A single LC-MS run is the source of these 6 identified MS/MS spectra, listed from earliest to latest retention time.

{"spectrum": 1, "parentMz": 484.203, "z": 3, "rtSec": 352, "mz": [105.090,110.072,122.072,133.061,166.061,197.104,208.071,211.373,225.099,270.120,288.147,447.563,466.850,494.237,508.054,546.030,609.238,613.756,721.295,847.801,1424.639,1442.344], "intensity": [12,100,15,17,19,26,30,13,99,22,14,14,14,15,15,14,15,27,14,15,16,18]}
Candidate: SHSSLQSDHSDHN 0.90
Marked peaks: 110.072 [imm. H], 225.099 [b2], 613.756 [y11(2+)], 197.104 [a2], 270.120 [y2], 133.061 [y1], 494.237 [b5-H2O], 609.238 [y5]

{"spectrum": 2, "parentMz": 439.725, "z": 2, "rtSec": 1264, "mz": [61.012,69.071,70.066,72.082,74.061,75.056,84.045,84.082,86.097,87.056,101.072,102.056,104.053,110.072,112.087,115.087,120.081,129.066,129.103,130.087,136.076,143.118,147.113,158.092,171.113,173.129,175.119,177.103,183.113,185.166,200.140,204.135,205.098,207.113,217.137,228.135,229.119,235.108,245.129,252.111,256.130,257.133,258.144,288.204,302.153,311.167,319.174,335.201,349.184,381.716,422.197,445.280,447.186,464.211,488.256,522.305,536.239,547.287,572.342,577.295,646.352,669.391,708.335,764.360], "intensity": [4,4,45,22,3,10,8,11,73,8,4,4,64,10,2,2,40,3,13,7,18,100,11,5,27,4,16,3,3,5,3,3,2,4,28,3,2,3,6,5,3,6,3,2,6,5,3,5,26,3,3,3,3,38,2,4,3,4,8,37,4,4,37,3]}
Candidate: GIMIDSSR 0.99
Marked peaks: 143.118 [a2], 86.097 [imm. L/I], 104.053 [imm. M], 464.211 [y4], 708.335 [y6], 577.295 [y5], 171.113 [b2], 349.184 [y3], 175.119 [y1], 302.153 [b3], 158.092 [y1-NH3], 447.186 [y4-NH3], 229.119 [internal ID], 112.087 [imm. R-NH3]

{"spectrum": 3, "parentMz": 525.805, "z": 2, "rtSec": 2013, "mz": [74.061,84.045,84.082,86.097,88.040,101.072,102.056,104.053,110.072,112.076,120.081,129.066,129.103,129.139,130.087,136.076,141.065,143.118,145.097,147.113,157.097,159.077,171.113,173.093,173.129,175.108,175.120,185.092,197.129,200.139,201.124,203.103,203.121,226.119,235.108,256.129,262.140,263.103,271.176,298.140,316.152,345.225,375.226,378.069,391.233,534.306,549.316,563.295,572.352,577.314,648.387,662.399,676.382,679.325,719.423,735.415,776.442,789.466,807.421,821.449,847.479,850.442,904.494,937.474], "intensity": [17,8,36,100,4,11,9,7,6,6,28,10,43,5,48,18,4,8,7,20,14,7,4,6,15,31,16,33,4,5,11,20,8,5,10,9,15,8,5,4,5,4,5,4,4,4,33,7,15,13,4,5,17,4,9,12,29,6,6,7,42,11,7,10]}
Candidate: KYREVIDK 0.95
Marked peaks: 86.097 [imm. L/I], 130.087 [y1-NH3], 129.103 [y1-H2O], 84.082 [imm. K-NH3], 147.113 [y1], 136.076 [imm. Y], 676.382 [b5], 262.140 [y2], 577.314 [b4], 102.056 [imm. E], 84.045 [imm. E-H2O], 904.494 [b7], 789.466 [b6], 375.226 [y3], 648.387 [a5], 88.040 [imm. D]
Likely co-fragmented peptide: TTAGGIGFAVR (2+, m/z 525.29): 175.120 [y1], 203.103 [b2], 345.225 [y3], 549.316 [y5], 662.399 [y6], 719.423 [y7], 776.442 [y8], 847.479 [y9]

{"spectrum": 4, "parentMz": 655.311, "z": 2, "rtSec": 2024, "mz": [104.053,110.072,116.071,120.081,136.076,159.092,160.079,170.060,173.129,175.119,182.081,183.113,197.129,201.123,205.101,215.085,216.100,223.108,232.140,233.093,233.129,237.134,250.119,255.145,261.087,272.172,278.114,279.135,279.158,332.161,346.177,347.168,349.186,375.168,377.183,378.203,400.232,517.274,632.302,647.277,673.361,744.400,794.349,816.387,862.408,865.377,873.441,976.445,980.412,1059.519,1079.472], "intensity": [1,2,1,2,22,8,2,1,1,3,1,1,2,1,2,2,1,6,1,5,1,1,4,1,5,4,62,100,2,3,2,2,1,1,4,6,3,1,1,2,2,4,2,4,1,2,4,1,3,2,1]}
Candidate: SYWEASNTVPR 0.99
Marked peaks: 136.076 [imm. Y], 159.092 [imm. W], 223.108 [a2], 233.093 [b2-H2O], 873.441 [y8], 744.400 [y7], 272.172 [y2], 175.119 [y1], 673.361 [y6], 1059.519 [y9], 255.145 [y2-NH3]

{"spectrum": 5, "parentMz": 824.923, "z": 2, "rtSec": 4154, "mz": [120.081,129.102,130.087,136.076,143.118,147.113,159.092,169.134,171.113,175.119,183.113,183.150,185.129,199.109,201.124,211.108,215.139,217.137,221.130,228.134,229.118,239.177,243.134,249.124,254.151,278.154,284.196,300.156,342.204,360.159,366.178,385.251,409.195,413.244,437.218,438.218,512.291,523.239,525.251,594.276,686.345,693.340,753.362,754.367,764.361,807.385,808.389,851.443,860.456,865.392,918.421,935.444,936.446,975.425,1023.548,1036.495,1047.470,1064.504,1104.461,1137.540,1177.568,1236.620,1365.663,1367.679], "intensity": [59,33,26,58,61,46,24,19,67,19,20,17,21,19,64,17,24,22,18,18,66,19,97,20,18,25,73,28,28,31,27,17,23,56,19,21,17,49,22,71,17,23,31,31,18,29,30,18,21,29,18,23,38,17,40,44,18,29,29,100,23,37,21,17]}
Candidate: GLLEVTTQNVANMMK 0.99
Marked peaks: 1137.540 [y10], 284.196 [b3], 594.276 [y5], 171.113 [b2], 143.118 [a2], 413.244 [b4], 523.239 [y4], 147.113 [y1], 1036.495 [y9], 1236.620 [y11], 129.102 [y1-H2O], 808.389 [y7 M+1], 807.385 [y7], 342.204 [internal LEV], 130.087 [y1-NH3], 278.154 [y2], 409.195 [y3], 693.340 [y6], 935.444 [y8], 1365.663 [y12], 918.421 [y8-NH3]

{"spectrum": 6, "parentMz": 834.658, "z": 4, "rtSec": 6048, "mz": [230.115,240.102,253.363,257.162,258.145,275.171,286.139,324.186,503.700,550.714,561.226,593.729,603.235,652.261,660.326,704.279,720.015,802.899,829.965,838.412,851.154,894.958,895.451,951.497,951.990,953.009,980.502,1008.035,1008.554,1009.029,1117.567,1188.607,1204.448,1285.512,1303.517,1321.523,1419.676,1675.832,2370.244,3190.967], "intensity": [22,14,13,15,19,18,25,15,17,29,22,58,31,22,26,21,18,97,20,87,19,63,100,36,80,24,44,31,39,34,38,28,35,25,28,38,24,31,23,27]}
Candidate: TQDEETGDGTTSVIILAGEVMAHAQTYLEQK 0.90
Marked peaks: 802.899 [y14(2+)], 838.412 [y15(2+)], 894.958 [y16(2+)], 980.502 [y8], 1321.523 [b13], 1117.567 [y9], 951.497 [y17(2+)], 1204.448 [b12-H2O], 1675.832 [y15], 1008.035 [y18(2+)], 603.235 [b5], 1188.607 [y10], 1303.517 [b13-H2O], 660.326 [y11(2+)], 286.139 [internal GEV], 230.115 [b2], 704.279 [b6], 258.145 [y2-NH3], 275.171 [y2], 257.162 [y2-H2O]

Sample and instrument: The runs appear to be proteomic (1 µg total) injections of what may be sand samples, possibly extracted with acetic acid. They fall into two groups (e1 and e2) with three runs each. Cleavage enzyme: trypsin. The peptide ions were fragmented by HCD.